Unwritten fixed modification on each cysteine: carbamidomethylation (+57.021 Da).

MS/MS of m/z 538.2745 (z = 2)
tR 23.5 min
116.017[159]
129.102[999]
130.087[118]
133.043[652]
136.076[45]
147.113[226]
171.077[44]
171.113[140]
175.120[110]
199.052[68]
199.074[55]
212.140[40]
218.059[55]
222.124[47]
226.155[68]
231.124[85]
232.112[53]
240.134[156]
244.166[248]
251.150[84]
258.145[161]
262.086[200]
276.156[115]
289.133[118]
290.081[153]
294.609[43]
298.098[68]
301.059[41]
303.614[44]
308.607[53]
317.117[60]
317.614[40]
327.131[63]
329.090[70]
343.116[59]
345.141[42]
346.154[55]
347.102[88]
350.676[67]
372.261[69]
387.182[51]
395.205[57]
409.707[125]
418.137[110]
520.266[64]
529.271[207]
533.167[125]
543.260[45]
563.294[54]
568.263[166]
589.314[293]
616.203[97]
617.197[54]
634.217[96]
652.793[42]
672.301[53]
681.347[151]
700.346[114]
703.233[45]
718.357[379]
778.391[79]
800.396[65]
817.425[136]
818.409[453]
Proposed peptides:
  [+42.0106]-SKHLYEEK | 85%
  something unlisted | 15%
Modifications: acetylation on the N-terminus; Elemental formula: C48H74N12O16; Calculated mass: 1074.5346 Da; Precursor mass error: -0.1 ppm; Share of listed intensity explained: 38%; Cleavages seen: 5 of 7; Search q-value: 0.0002; Neutral mass: 1074.534 Da
Ions assigned: 147.113 y1, 276.156 y2, 568.263 y4, 681.347 y5, 818.409 y6, 409.707 y6++, 258.145 b2, 395.205 b3, 800.396 b6, 129.102 y1-H2O, 130.087 y1-NH3, 240.134 b2-H2O, 529.271 prec-H2O++, 543.260 internal-HLYE, 136.076 immonium Y

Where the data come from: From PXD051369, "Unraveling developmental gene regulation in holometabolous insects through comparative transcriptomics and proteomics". Sample organism: Bombyx mori. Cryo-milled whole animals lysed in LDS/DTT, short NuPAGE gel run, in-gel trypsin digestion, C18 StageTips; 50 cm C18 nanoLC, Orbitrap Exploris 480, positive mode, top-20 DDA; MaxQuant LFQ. Sample details: material: whole animal; time: pupa, day 3 post-pupation; stage: pupa. Digestion of the proteins employed trypsin. Measured on Orbitrap Exploris 480 (HCD).